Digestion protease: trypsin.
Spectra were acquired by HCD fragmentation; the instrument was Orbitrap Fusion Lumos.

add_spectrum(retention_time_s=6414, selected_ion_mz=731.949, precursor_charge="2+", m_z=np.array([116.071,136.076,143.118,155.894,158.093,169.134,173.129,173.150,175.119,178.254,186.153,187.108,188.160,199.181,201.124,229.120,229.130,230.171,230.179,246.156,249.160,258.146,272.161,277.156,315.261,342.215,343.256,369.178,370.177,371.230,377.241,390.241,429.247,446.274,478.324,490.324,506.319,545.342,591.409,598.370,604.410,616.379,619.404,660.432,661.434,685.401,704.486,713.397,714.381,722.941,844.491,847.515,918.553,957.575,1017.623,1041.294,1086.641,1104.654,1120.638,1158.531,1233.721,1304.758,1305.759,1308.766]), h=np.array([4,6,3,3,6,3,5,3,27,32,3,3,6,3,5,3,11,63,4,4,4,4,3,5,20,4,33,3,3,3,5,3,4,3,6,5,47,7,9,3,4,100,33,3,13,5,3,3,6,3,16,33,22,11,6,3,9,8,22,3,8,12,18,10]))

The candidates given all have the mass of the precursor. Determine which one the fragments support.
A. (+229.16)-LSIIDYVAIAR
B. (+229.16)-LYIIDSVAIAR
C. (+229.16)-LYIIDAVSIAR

C. Totals of matched b and y ions: 5 for A, 11 for B and 15 for C.

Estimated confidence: 99%
Assigned peaks: {"imm(Y)": 136.076, "y1-NH3": 158.093, "int(SI-CO)": 173.129, "y1": 175.119, "int(VS)": 187.108, "int(SI)": 201.124, "int(ID)": 229.120, "y2-NH3": 229.130, "whole tag": 230.171, "y2": 246.156, "int(YI-CO)": 249.160, "int(AVS)": 258.146, "int(SIA)": 272.161, "int(YI)": 277.156, "a1": 315.261, "y3-NH3": 342.215, "b1": 343.256, "int(AVSI)": 371.230, "int(YII)": 390.241, "y4-NH3": 429.247, "y4": 446.274, "a2": 478.324, "b2": 506.319, "y5": 545.342, "a3": 591.409, "y6-H2O": 598.370, "y6": 616.379, "b3": 619.404, "y7-H2O": 713.397, "y7-NH3": 714.381, "precursor-H2O++": 722.941, "y8": 844.491, "b5": 847.515, "b6": 918.553, "y9": 957.575, "b7": 1017.623, "b8-H2O": 1086.641, "b8": 1104.654, "y10": 1120.638}